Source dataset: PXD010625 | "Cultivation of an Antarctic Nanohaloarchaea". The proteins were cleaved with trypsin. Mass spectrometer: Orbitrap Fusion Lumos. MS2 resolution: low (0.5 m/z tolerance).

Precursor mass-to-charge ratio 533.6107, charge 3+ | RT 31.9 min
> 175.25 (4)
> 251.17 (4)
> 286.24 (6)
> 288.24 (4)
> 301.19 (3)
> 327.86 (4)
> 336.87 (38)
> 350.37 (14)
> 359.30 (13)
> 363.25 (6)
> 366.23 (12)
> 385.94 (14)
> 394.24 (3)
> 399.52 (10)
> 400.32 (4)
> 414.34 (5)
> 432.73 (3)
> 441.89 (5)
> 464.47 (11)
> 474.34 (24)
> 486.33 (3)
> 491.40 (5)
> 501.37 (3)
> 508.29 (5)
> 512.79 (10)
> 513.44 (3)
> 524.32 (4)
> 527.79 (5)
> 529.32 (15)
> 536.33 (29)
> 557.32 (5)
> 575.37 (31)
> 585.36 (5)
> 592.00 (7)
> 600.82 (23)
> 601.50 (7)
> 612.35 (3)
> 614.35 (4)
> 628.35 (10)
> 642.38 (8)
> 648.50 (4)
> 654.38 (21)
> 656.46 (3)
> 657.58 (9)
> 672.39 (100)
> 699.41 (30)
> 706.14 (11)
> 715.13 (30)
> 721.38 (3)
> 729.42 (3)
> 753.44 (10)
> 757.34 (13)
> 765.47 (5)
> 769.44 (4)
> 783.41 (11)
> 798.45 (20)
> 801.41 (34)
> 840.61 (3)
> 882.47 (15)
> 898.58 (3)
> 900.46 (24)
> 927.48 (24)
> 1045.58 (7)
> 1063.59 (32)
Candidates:
* [Carbamidomethyl]-IDIHYVEPTDALR (highly likely, 85%)
Molecular formula: C71H111N19O23
Precursor error: +0.2 ppm
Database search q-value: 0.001
Fragment ions: 175.25 y1 +R | 288.24 y2 +L | 359.30 y3 +A | 474.34 y4 +D | 575.37 y5 +T | 672.39 y6 +P | 336.87 y6++ | 801.41 y7 +E | 900.46 y8 +V | 1063.59 y9 +Y | 600.82 y10++ +H | 657.58 y11++ +I | 715.13 y12++ +D | 286.24 b2 +[Carbamidomethyl]-ID | 536.33 b4 +IH | 699.41 b5 +Y | 350.37 b5++ | 798.45 b6 +V | 927.48 b7 +E | 464.47 b7++ | 512.79 b8++ +P | 656.46 b11++ +TDA | 557.32 y5-H2O | 654.38 y6-H2O | 783.41 y7-H2O | 882.47 y8-H2O | 1045.58 y9-H2O | 706.14 y12-H2O++ | 508.29 a4